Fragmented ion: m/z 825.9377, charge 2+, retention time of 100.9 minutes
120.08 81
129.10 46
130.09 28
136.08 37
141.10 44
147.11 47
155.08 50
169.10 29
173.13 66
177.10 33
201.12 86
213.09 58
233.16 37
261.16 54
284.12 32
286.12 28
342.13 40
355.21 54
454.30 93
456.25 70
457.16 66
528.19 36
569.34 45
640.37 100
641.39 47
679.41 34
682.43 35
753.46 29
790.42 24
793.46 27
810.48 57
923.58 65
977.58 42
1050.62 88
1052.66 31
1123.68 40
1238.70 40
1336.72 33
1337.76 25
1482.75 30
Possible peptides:
1. APDEDSLIQLLTHAK	firm
Modifications: none
Chemical formula: C72H119N19O25
Precursor error: -1.0 ppm
Cleavages seen: 12 of 14
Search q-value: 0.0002
Source protein: Peptidyl-tRNA hydrolase 2, mitochondrial (Ptrh2, F6S1A7)
Residues: 122-136
Species: Rattus norvegicus
Precursor neutral mass: 1649.861 Da
Peak identities: 129.10 is y_1-H2O; 130.09 is y_1-NH3; 141.10 is a_2; 147.11 is y_1; 169.10 is b_2; 201.12 is y_2-NH3; 213.09 is int(PD); 284.12 is b_3; 342.13 is int(PDE); 355.21 is y_3; 456.25 is y_4; 457.16 is int(PDED); 528.19 is b_5; 569.34 is y_5; 682.43 is y_6; 790.42 is y_14++; 793.46 is y_7-NH3; 810.48 is y_7; 923.58 is y_8; 1123.68 is y_10; 1238.70 is y_11; 1482.75 is y_13

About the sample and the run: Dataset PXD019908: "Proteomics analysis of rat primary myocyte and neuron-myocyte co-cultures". The sample was sourced from Rattus norvegicus. Recorded for this sample: material: neonatal cardiomyocyte and sympathetic neuron co-culture cells; treatment: co-culture with sympathetic stellate neurons. Peptides were produced with trypsin as the protease. Spectrometer: Q Exactive.